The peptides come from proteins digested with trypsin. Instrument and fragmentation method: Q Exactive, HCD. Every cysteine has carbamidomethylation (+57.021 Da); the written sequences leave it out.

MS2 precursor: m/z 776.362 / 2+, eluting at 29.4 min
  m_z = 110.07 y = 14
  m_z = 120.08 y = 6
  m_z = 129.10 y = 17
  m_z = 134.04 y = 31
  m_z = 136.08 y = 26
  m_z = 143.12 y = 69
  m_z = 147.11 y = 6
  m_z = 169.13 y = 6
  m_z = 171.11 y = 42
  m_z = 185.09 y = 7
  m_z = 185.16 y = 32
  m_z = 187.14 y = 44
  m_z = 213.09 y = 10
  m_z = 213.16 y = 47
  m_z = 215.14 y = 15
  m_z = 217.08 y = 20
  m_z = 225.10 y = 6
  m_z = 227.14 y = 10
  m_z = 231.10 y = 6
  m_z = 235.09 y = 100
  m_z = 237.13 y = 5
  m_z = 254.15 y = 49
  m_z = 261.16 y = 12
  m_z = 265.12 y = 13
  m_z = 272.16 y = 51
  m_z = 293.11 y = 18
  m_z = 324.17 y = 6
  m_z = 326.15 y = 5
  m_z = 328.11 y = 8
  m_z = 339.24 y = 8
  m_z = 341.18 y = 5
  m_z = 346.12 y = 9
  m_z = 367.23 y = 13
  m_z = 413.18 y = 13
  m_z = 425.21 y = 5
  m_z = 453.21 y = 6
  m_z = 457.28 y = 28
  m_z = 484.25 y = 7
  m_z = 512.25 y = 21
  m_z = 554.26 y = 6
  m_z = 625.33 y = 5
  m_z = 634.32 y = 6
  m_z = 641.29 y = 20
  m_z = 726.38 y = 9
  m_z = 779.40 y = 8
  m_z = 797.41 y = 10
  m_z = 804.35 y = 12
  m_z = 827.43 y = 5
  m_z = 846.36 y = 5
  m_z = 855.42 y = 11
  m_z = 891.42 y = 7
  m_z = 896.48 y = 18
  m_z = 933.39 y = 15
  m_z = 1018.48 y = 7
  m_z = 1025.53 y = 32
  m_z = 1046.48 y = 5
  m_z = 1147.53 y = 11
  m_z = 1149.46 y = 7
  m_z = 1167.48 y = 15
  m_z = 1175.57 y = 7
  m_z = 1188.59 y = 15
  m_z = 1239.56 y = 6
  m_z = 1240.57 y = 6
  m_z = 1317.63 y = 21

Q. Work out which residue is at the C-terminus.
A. D, aspartate.

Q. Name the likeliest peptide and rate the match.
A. GITISTSHVEYETD
Confidence: very strong, 99%

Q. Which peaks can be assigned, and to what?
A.
mz,ion
110.07,imm H
134.04,y1
136.08,imm Y
143.12,a2
171.11,b2
187.14,int IT-CO
213.09,int ET-H2O
215.14,int IT
217.08,y2-H2O
225.10,int SH
231.10,int ET
235.09,y2
237.13,int HV
254.15,b3-H2O
265.12,int EY-CO
272.16,b3
293.11,int EY
324.17,int SHV
326.15,int TSH
346.12,y3-H2O
367.23,b4-H2O
413.18,int STSH
425.21,int TSHV
453.21,int SHVE
779.40,b8-H2O
797.41,b8
896.48,b9
1025.53,b10
1149.46,y10-H2O
1167.48,y10
1188.59,b11
1317.63,b12

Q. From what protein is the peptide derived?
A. Elongation factor Tu (tuf, A3DJ00, Acetivibrio thermocellus), residues 60 to 73.

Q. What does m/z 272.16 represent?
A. m/z 272.16 is labelled b3, which refers to the first 3 residues (GIT), charge 1+.